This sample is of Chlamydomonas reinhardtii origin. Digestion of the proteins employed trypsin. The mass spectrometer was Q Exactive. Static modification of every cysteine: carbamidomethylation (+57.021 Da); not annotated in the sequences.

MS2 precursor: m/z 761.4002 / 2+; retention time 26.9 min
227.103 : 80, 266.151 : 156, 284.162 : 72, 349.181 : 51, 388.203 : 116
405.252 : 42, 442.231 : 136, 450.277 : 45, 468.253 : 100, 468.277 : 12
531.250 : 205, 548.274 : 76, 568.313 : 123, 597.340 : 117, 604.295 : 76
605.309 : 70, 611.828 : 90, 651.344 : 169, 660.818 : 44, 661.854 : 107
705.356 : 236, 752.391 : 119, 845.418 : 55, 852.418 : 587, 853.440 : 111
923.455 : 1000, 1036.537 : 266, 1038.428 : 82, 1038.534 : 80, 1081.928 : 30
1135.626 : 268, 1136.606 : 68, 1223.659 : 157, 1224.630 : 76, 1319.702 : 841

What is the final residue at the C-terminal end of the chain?
Arginine, i.e. R.

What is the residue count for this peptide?
It contains 14 residues.

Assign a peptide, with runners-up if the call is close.
TTPSVIAFTDKGER (0.99)

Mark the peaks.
{"PSV-18 internal": 266.151, "PSV internal": 284.162, "b(5)-18": 468.253, "y(10)^2": 568.313, "y(5)": 604.295, "y(11)^2": 611.828, "y(12)-18^2": 651.344, "y(6)": 705.356, "precursor-18^2": 752.391, "y(7)": 852.418, "y(8)": 923.455, "y(9)": 1036.537, "y(10)": 1135.626, "y(12)": 1319.702}